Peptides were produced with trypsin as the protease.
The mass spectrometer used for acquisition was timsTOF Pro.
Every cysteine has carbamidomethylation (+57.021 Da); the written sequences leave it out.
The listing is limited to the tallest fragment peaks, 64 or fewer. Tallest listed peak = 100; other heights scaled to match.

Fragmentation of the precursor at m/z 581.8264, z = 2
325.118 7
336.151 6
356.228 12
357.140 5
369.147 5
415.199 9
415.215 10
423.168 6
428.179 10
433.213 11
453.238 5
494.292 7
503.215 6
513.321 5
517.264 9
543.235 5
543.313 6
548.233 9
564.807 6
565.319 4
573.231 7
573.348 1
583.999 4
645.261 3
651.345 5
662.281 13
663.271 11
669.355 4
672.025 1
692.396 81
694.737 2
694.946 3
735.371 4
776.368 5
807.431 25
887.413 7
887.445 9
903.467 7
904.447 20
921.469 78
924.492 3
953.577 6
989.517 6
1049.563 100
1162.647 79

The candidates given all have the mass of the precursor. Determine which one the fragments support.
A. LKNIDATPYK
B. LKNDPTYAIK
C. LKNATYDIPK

Option B.

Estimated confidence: 99%
Labelled peaks: b3 = 356.228, int. NDPT = 428.179, b4-H2O = 453.238, y4 = 494.292, b6-H2O = 651.345, b6 = 669.355, y6 = 692.396, y7 = 807.431, b8 = 903.467, y8-NH3 = 904.447, y8 = 921.469, y9 = 1049.563, p = 1162.647